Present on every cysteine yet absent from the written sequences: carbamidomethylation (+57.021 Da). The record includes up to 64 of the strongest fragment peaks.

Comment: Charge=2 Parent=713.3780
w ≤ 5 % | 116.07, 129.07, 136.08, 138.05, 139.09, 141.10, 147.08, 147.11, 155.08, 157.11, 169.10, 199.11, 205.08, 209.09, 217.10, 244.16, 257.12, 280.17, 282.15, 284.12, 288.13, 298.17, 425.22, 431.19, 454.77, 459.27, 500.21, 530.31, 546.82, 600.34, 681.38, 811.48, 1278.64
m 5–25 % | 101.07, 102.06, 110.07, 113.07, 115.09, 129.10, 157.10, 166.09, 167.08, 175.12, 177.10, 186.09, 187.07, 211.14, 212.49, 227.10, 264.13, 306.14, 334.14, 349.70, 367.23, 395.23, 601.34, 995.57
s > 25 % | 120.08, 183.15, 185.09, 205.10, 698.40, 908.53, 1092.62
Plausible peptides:
1. FGEPSPLPAANAVR (very strong, 99%)
Mods: none; Elemental formula: C64H100N18O19; Precursor error: +0.2 ppm; Matched intensity: 87%; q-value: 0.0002; Order not shown by the fragments: F1-G2, N11-V13
Fragment matches: 102.06 is E immonium, 120.08 is F immonium, 141.10 is int PA-CO, 157.10 is int PS-CO, 157.11 is y1-H2O, 167.08 is int PS-H2O, 169.10 is int PA, 175.12 is y1, 177.10 is a2, 183.15 is int PL-CO, 185.09 is int PS, 186.09 is int AN, 187.07 is int GE, 199.11 is int EP-CO, 205.10 is b2, 209.09 is int EP-H2O, 211.14 is int PL, 227.10 is int EP, 257.12 is int AAN, 264.13 is int PSP-H2O, 280.17 is int SPL-H2O, 282.15 is int PSP, 284.12 is int GEP, 298.17 is int SPL, 306.14 is a3, 334.14 is b3, 349.70 is y7²⁺, 395.23 is int PSPL, 425.22 is int PAANA, 431.19 is b4, 454.77 is y9²⁺, 459.27 is y4, 500.21 is b5-H2O, 530.31 is y5, 546.82 is y11²⁺, 601.34 is y6, 681.38 is y7-NH3, 698.40 is y7, 811.48 is y8, 908.53 is y9, 995.57 is y10, 1092.62 is y11

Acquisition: Taxon: Cupriavidus necator H16. Recorded for this sample: strain: Re2058/pCB113 (derived from H16); material: promoter pull-down eluate from crude protein extract; medium: mineral salts medium with canola oil and urea; treatment: promoter DNA pull-down. Peptides were produced with trypsin as the protease. For these measurements the instrument was Q Exactive HF. Where isotope peaks gave a fragment's charge, it was converted to its singly charged m/z.